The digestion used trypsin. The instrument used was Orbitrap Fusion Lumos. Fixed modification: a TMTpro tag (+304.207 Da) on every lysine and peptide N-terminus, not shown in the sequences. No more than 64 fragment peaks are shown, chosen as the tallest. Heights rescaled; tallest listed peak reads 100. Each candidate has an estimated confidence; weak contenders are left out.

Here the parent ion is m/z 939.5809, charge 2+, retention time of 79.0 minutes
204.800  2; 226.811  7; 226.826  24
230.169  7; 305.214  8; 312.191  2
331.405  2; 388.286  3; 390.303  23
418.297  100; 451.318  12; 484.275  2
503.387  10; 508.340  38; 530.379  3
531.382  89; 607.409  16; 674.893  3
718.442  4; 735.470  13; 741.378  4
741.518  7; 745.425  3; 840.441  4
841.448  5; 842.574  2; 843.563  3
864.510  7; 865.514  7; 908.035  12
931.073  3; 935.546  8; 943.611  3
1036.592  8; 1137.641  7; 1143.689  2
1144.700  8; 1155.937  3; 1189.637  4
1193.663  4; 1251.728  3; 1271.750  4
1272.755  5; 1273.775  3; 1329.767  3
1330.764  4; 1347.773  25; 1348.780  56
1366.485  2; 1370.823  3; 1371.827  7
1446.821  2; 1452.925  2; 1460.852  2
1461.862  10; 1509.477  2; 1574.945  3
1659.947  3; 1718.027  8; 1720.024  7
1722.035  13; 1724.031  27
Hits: {"LIPLTTAEQVGK": "99%"}
Mods: only the fixed ones
Matched intensity: 62%
Bonds covered: 10 of 11
Measured neutral mass: 1877.147 Da
Residues the ladder does not order: P3-L4
Fragment assignments:
mz,ion
305.214,tag ion
312.191,internal-PLT
390.303,a1
418.297,b1
451.318,y1
484.275,internal-PLTTA
503.387,a2
508.340,y2
531.382,b2
607.409,y3
718.442,y4-NH3
735.470,y4
741.518,b4
864.510,y5
865.514,y5 isotope
931.073,parent-NH3++
935.546,y6
943.611,b6
1036.592,y7
1137.641,y8
1143.689,b8
1271.750,b9
1272.755,b9 isotope
1329.767,y10-H2O
1330.764,y10-H2O isotope
1347.773,y10
1370.823,b10
1460.852,y11